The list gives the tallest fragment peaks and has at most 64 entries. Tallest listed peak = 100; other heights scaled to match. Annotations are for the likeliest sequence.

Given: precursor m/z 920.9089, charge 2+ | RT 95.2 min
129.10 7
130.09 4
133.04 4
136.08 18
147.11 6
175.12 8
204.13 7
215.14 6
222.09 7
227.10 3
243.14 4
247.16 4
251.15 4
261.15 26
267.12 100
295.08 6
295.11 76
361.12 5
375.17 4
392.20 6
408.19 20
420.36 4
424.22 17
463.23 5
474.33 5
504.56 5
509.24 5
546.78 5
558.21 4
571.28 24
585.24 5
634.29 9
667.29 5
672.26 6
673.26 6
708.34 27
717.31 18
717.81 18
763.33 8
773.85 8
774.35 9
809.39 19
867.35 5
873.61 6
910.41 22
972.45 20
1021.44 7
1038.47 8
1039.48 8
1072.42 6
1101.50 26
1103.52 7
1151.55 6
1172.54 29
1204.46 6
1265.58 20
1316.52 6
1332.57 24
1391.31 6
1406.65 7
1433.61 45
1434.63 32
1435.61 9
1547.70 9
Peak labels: y(1)-H2O = 129.10, y(1)-NH3 = 130.09, immonium C(cam) = 133.04, immonium Y = 136.08, y(1) = 147.11, y(2) = 204.13, int IT = 215.14, y(3) = 261.15, a(2) = 267.12, b(2) = 295.11, int C(cam)AE = 361.12, int ITC(cam) = 375.17, b(3) = 408.19, y(4) = 424.22, b(4) = 509.24, y(5) = 571.28, y(6) = 708.34, y(12)^2 = 717.31, y(12)^2 isotope = 717.81, y(13)^2 = 773.85, y(13)^2 isotope = 774.35, y(7) = 809.39, y(8) = 972.45, y(9) = 1101.50, y(10) = 1172.54, y(11) = 1332.57, y(12) = 1433.61
First choice: MYITC(cam)AEYTHFYGGK
Assignment confidence: 0.99
Also possible: nothing close
Elemental formula: C84H117N19O24S2
Calculated monoisotopic mass: 1839.7960 Da
Share of listed intensity explained: 67%
Bonds covered: 13 of 14
From protein: RING-type E3 ubiquitin-protein ligase PPIL2 (PPIL2, Q13356)
Observed mass: 1839.803 Da
Order not shown by the fragments: M1-Y2

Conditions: Sample source (organism): Homo sapiens. The protease here was trypsin. These are HCD spectra.